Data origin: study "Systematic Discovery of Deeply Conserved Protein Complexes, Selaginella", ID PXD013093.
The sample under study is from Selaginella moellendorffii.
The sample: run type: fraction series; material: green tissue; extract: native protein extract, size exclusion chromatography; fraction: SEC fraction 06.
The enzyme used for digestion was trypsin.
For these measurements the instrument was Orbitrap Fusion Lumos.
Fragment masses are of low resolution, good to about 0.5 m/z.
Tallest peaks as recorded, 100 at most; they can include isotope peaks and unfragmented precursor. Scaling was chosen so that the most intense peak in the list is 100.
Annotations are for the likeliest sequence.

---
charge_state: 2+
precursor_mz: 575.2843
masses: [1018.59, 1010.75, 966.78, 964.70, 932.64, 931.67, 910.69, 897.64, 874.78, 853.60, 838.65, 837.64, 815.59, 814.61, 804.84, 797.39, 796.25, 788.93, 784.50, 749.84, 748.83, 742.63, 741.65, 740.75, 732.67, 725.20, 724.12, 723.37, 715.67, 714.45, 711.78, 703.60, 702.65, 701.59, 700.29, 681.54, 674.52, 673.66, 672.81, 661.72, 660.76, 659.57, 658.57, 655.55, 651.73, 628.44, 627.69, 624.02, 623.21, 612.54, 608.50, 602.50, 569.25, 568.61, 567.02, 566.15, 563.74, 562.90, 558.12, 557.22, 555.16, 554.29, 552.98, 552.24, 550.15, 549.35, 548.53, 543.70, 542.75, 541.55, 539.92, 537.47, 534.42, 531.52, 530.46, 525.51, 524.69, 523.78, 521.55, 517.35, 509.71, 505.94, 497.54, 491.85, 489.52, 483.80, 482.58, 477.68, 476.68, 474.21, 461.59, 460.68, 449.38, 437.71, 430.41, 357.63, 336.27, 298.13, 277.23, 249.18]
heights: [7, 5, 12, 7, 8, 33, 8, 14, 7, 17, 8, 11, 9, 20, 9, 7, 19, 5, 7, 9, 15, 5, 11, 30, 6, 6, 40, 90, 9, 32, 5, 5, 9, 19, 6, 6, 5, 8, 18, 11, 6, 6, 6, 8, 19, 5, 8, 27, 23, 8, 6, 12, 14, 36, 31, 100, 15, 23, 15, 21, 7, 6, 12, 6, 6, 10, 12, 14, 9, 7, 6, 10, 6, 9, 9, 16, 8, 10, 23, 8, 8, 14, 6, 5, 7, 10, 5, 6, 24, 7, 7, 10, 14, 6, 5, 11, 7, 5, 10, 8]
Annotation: y5 (602.50); y6 (701.59); y7 (814.61); b3 (336.27); b4 (449.38); b5 (548.53); b7 (784.50); b8 (931.67); b9 (1018.59); b5-H2O (530.46); precursor-H2O(2+) (566.15); y6 isotope (702.65); y7 isotope (815.59); b8 isotope (932.64)
Top candidate: DGYLVHVM(ox)SI (secure, 99%)
Mods: oxidation on M8
Elemental formula: C51H80N12O16S
Intensity explained: 20%
Order not fixed by the main ion series: D1-Y3, H6-V7